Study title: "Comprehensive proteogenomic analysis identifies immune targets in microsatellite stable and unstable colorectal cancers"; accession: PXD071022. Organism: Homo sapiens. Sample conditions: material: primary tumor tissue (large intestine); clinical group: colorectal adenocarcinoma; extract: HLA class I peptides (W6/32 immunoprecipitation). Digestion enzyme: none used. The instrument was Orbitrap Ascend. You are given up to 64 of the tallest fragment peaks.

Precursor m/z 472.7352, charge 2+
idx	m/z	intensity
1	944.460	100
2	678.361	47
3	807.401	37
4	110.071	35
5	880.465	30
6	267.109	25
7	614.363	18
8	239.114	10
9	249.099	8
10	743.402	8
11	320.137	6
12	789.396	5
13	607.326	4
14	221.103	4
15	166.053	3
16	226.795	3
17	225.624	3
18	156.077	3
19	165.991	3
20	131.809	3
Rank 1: HEATARLM(+15.99)
How sure: secure
Modifications: oxidation on M8 | Molecular formula: C38H65N13O13S | Calculated monoisotopic mass: 943.4546 Da | Precursor error: +1.4 ppm | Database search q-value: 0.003 | Protein match: Sterol regulatory element-binding protein 1 (SREBF1, P36956) | Residues: 1038-1045
Explained peaks: y1 +M(+15.99) at 166.053, y5 at 607.326, y6 +A at 678.361, y7 +E at 807.401, b2 +HE at 267.109, y6-CH4SO at 614.363, y7-CH4SO at 743.402, y7-H2O at 789.396, b2-H2O at 249.099, b3-H2O at 320.137, a2 at 239.114, parent at 944.460, immonium H at 110.071